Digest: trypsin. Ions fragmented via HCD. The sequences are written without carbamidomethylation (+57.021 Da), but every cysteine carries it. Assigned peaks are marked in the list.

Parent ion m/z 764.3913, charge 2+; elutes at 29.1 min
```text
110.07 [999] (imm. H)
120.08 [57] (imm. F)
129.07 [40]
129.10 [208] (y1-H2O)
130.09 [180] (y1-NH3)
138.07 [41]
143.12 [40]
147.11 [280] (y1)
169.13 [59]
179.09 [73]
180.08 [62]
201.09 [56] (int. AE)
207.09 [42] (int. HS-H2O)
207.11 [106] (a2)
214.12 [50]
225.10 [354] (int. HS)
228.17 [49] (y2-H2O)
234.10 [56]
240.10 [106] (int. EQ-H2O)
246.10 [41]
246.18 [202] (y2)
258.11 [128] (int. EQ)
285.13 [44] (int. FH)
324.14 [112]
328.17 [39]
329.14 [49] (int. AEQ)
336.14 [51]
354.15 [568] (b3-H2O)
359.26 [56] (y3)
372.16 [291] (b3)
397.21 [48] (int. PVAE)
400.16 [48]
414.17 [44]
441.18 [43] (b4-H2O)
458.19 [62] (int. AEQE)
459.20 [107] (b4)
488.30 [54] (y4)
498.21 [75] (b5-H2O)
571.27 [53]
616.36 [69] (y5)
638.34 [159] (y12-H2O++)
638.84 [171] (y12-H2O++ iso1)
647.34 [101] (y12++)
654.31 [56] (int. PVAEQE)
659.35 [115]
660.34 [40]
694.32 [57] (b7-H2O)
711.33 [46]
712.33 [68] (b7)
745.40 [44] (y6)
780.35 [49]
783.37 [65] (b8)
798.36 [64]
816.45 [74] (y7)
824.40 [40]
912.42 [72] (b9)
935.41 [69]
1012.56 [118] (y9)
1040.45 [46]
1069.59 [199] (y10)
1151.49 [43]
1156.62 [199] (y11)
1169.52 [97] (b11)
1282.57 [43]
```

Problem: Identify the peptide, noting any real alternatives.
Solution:
* SFHSGPVAEQEIVK (prob. 99%)